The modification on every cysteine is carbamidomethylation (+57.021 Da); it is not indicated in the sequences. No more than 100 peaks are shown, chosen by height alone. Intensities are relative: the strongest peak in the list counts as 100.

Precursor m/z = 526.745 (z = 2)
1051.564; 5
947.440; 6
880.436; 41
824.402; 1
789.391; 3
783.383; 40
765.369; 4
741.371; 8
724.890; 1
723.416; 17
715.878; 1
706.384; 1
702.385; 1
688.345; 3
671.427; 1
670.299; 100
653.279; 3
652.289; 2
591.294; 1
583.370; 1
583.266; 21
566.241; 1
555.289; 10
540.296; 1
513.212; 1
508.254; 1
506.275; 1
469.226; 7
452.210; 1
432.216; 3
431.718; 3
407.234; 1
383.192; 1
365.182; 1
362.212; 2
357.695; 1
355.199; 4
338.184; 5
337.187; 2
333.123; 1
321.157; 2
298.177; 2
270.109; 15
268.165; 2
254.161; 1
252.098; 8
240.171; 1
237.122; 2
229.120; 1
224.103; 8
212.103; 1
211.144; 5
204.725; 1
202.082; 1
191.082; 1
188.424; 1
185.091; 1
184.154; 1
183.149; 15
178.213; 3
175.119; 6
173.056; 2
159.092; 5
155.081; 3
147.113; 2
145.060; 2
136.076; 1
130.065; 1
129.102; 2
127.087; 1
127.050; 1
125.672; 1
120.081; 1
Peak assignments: y1 (175.119), y2 (338.184), y3 (469.226), y4 (583.266), y5 (670.299), y6 (783.383), y7 (880.436), b2 (173.056), b3 (270.109), b4 (383.192), y2-NH3 (321.157), y4-NH3 (566.241), y5-H2O (652.289), y6-H2O (765.369), y7-H2O^2+ (431.718), b3-H2O (252.098), b4-H2O (365.182), b5-H2O (452.210), a2 (145.060), a4 (355.199), GP-CO internal (127.087), GP internal (155.081), PL-CO internal (183.149), SN internal (202.082), PL internal (211.144), GPL internal (268.165), PLS internal (298.177), SNM internal (333.123), Y immonium (136.076), PL-CO internal isotope (184.154)
Potential peptides: {"DGPLSNMYR": "99%"}
Modifications: none
Chemical formula: C44H69N13O15S
Matched intensity: 74%
Measured neutral mass: 1051.475 Da
Stretches of unproven order: D1-G2

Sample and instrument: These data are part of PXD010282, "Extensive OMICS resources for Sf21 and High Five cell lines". Species listed for the study: Spodoptera frugiperda and Trichoplusia ni. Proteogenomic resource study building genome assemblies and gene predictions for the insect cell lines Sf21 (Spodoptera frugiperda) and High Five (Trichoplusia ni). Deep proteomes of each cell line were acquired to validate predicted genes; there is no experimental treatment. Sample details: strain: High Five; material: cells; extract: tryptic peptides, high pH reversed-phase prefractionated; method: MaxQuant Andromeda peak list, HCD FTMS. Digestion enzyme: trypsin. Fragments with a clear isotope pattern were recalculated as singly charged ions.